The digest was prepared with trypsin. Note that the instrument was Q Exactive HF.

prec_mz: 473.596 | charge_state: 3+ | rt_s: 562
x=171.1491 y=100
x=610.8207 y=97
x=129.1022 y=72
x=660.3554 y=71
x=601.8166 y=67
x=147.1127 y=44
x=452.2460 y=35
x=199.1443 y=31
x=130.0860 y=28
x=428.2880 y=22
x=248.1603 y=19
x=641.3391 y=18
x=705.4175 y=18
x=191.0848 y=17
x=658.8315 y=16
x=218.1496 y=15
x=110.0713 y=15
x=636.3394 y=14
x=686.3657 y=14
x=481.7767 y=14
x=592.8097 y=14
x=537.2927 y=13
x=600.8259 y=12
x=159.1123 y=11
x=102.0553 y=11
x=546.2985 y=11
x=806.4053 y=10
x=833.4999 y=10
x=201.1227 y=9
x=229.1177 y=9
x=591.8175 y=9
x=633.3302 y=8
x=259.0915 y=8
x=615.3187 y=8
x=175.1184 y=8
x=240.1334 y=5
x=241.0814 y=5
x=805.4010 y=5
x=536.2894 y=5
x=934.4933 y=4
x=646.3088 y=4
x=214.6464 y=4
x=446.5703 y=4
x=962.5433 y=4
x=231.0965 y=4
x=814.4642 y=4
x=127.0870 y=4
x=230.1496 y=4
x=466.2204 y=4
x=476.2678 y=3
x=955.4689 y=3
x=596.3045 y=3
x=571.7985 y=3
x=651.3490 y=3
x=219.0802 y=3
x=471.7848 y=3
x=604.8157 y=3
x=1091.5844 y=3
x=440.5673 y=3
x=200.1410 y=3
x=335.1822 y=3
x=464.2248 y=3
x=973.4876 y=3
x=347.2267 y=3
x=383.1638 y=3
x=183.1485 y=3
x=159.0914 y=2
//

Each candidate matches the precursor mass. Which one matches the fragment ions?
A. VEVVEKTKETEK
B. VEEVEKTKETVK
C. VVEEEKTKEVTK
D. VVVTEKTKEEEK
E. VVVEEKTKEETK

Candidate C, VVEEEKTKEVTK. Series b and y, matched ions: 5 for A, 9 for B, 13 for C, 4 for D and 5 for E.

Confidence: very strong
Explained peaks:
m/z 171.1491: a2
m/z 610.8207: y10^2+
m/z 129.1022: y1-H2O
m/z 660.3554: y11^2+
m/z 601.8166: y10-H2O^2+
m/z 147.1127: y1
m/z 199.1443: b2
m/z 130.0860: y1-NH3
m/z 248.1603: y2
m/z 705.4175: y6
m/z 481.7767: y8^2+
m/z 537.2927: y9-H2O^2+
m/z 102.0553: imm(E)
m/z 546.2985: y9^2+
m/z 833.4999: y7
m/z 201.1227: internal VT
m/z 229.1177: internal VE
m/z 259.0915: internal EE
m/z 241.0814: internal EE-H2O
m/z 962.5433: y8
m/z 231.0965: internal EE-CO
m/z 230.1496: y2-H2O
m/z 476.2678: y4
m/z 651.3490: y11-H2O^2+
m/z 1091.5844: y9
m/z 347.2267: y3